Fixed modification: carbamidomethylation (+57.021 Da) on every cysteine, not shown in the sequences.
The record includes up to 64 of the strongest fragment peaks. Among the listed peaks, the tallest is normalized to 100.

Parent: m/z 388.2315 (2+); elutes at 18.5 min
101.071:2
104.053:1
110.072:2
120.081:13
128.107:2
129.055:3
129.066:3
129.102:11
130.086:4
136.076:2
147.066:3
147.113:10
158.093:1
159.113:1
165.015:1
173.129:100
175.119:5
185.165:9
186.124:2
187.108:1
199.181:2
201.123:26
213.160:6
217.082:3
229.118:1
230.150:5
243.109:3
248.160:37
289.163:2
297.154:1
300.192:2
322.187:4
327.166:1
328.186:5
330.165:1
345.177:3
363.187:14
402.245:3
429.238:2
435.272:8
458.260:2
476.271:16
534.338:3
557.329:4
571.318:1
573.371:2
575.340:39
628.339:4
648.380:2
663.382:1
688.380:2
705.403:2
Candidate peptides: {"SLVLDTK": "firm"}
Modifications: none
Calculated monoisotopic mass: 774.4487 Da
Intensity explained: 78%
Cleavages seen: 5 of 6
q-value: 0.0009
Measured neutral mass: 774.448 Da
Order taken from the database: S1-L2
What each peak is: [(129.102, "y1-H2O"), (130.086, "y1-NH3"), (147.113, "y1"), (173.129, "a2"), (185.165, "internal-LV-CO"), (201.123, "b2"), (213.160, "internal-LV"), (217.082, "internal-DT"), (229.118, "internal-LD"), (230.150, "y2-H2O"), (248.160, "y2"), (300.192, "b3"), (328.186, "internal-VLD"), (330.165, "internal-LDT"), (345.177, "y3-H2O"), (363.187, "y3"), (429.238, "internal-VLDT"), (458.260, "y4-H2O"), (476.271, "y4"), (557.329, "y5-H2O"), (575.340, "y5")]

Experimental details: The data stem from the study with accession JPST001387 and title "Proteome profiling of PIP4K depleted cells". The sample was prepared from Homo sapiens. Recorded for this sample: strain: U2OS; material: cells. Enzyme: trypsin. Measurements were performed with Q Exactive as the instrument.